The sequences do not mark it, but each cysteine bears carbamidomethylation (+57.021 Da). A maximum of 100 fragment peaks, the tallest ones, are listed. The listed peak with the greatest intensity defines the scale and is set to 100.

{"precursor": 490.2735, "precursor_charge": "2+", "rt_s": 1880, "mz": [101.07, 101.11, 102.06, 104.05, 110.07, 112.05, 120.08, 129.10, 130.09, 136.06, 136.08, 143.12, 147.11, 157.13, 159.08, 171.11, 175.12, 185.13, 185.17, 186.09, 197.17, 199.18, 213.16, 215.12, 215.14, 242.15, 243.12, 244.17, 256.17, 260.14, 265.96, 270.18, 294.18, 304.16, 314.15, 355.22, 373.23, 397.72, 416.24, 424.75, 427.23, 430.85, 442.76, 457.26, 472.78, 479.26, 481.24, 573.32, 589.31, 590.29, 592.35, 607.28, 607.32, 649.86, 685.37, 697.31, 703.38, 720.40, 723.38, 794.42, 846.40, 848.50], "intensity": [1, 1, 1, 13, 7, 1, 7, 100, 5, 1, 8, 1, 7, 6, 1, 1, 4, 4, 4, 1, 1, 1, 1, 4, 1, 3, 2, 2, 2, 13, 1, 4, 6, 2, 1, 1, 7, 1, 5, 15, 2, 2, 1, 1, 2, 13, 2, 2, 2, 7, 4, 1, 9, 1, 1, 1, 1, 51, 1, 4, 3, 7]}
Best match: MKLQGQFK
Estimated confidence: 99%
Lower-ranked matches: -
Precursor error: +0.4 ppm
Species: Homo sapiens
Measured neutral mass: 978.532 Da
Residues the ladder does not order: G5-Q6
Marked peaks:
101.07,Q immonium
101.11,K immonium
104.05,M immonium
120.08,F immonium
129.10,y1-H2O
130.09,y1-NH3
147.11,y1
186.09,QG internal
242.15,LQ internal
243.12,b2-NH3
260.14,b2
294.18,y2
304.16,y5 2+
314.15,QGQ internal
355.22,b3-H2O
373.23,b3
416.24,y7-NH3 2+
424.75,y7 2+
427.23,LQGQ internal
479.26,y4
590.29,y5-NH3
607.32,y5
703.38,y6-NH3
720.40,y6
848.50,y7

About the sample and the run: Species: Homo sapiens. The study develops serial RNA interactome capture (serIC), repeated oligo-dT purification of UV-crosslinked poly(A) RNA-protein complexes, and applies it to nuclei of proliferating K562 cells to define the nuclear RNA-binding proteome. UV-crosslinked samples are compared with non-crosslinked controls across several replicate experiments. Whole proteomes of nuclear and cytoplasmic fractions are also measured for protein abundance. Sample details: strain: K562; material: nuclear fraction; extract: total protein; method: nanoLC-MS/MS Q Exactive Plus, data-dependent. The digest was prepared with trypsin. Fragmentation mode: HCD.